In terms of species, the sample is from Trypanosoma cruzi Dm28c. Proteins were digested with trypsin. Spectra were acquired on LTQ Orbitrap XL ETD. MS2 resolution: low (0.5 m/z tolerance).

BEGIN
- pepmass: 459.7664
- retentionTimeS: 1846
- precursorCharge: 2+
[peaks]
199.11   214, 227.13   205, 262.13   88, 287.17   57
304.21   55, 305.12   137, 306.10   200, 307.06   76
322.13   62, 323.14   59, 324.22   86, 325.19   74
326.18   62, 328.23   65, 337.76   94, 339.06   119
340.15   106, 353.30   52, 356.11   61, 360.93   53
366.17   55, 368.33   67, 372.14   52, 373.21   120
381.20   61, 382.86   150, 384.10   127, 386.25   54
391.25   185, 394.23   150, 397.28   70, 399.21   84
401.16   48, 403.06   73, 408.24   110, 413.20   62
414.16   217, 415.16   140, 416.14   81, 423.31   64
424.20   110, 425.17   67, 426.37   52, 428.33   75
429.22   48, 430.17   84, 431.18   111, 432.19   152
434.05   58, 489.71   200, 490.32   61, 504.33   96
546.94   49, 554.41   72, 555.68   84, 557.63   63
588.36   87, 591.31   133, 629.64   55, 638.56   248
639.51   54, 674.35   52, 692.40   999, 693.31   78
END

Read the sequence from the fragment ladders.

Precursor at m/z 459.7664 and 2+, hence neutral mass 917.518 Da.

From the C-terminus, the y series, with water plus one proton (19.018) as its origin:
y2 262.13: +243.11 = a gap that could be D + K/Q, or E + N, or G + W, or R + S
y3 391.25: +129.12 = E
y4 504.33: +113.08 = L/I
y5 591.31: +86.98 = S
y6 692.40: +101.09 = T
Interval from the last y ion to the full peptide (MH+): 226.13 = a gap that could be E + P, or L/I + L/I

b ladder as read from the N-terminus, with a proton (1.007) as the base:
b2 227.13: +226.12 = a gap that could be E + P, or L/I + L/I
b3 328.23: +101.10 = T

So far the sequence reads <226.12>TSLE<243.11>, with masses in place of the unread parts. L stands for leucine or isoleucine, which have the same mass.

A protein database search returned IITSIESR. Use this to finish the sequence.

226.12 Da is II, whose residues add up to 226.168.
243.11 Da is SR, whose residues add up to 243.133.
The peptide's calculated mass is 917.518 Da.

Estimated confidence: high, 99%
Peak annotations: 262.13 is y2; 391.25 is y3; 504.33 is y4; 591.31 is y5; 692.40 is y6; 227.13 is b2; 328.23 is b3; 373.21 is y3-H2O; 674.35 is y6-H2O; 397.28 is b4-H2O; 199.11 is a2; 693.31 is y6 iso1